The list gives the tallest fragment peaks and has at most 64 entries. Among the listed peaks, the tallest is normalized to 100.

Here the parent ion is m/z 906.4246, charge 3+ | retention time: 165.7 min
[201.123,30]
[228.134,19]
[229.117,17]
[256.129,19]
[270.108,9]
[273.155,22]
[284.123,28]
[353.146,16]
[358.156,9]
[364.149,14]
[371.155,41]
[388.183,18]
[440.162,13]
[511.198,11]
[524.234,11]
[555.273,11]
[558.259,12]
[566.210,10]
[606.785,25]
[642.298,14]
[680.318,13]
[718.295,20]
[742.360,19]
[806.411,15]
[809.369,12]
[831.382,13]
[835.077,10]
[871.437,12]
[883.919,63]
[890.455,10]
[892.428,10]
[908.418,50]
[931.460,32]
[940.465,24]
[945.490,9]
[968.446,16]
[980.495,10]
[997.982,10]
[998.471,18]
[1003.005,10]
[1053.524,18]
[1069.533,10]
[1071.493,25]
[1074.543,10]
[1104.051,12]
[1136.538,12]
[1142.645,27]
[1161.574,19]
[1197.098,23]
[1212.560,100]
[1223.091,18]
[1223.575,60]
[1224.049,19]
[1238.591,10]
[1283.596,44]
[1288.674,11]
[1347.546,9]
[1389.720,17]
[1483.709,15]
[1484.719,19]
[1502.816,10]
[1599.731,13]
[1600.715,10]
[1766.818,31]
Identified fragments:
| m/z | ion |
|---|---|
| 201.123 | internal SI |
| 229.117 | internal DL |
| 256.129 | b2-NH3 |
| 273.155 | b2 |
| 284.123 | internal PAD |
| 364.149 | internal TFD |
| 371.155 | b3-NH3 |
| 388.183 | b3 |
| 555.273 | internal PADSIA |
| 558.259 | y4 |
| 606.785 | y9^2+ |
| 642.298 | y10^2+ |
| 718.295 | y5 |
| 742.360 | y12^2+ |
| 831.382 | y6 |
| 883.919 | y15^2+ |
| 931.460 | y16-H2O^2+ |
| 940.465 | y16^2+ |
| 968.446 | y7 |
| 997.982 | y17^2+ |
| 1071.493 | y18^2+ |
| 1212.560 | y9 |
| 1283.596 | y10 |
| 1483.709 | y12 |
| 1484.719 | y12 M+1 |
| 1766.818 | y15 |
Ranking:
* (carb)-TKDSTFDLPADSIAPFHIC(cam)YYGR, 95%
Formula: C122H177N31O38S
Calculated mass: 2716.2592 Da
Precursor mass error: -2.6 ppm
Matched intensity: 54%
Bond coverage: 13 of 22
Species: Homo sapiens
Order not fixed by the main ion series: T1-K2, S4-T5, P9-D11, S12-I13, P15-F16, Y20-R23

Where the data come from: The sample under study is from Homo sapiens. Conditions of this sample: strain: LoVo. The proteins had been digested by trypsin. Fragmentation method: HCD.